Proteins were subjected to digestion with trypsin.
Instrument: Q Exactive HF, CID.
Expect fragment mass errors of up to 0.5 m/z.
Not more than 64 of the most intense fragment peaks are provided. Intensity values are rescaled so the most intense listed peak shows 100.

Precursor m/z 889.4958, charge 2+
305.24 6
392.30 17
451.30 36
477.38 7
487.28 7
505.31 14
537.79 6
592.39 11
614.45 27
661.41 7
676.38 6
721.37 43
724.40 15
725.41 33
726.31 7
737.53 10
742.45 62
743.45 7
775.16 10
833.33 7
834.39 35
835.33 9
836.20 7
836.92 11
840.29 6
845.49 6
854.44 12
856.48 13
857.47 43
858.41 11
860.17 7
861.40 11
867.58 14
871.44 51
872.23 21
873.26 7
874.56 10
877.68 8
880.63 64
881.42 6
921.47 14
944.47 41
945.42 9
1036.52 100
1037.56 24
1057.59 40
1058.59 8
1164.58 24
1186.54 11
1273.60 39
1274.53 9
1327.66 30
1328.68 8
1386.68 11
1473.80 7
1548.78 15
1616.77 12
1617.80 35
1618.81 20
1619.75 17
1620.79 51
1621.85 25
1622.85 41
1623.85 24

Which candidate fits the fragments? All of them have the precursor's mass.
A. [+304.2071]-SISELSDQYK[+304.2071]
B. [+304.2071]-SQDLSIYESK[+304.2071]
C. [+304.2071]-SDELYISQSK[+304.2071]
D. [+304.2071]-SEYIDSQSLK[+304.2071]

A, sequence [+304.2071]-SISELSDQYK[+304.2071]. Looking at matched b and y ions, we get 18 for A, 5 for B, 4 for C and 4 for D.

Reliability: 99%
Fragment ions: 451.30 (y1+); 614.45 (y2+); 742.45 (y3+); 857.47 (y4+); 944.47 (y5+); 1057.59 (y6+); 1186.54 (y7+); 1273.60 (y8+); 1386.68 (y9+); 392.30 (b1+); 505.31 (b2+); 592.39 (b3+); 721.37 (b4+); 834.39 (b5+); 921.47 (b6+); 1036.52 (b7+); 1164.58 (b8+); 1327.66 (b9+); 724.40 (y3-H2O+); 725.41 (y3-NH3+); 840.29 (y4-NH3+); 487.28 (b2-H2O+); 477.38 (a2+); 880.63 (parent-H2O++); 726.31 (y3-NH3+ isotope); 743.45 (y3+ isotope); 835.33 (b5+ isotope); 858.41 (y4+ isotope); 945.42 (y5+ isotope); 1037.56 (b7+ isotope); 1058.59 (y6+ isotope); 1274.53 (y8+ isotope); 1328.68 (b9+ isotope)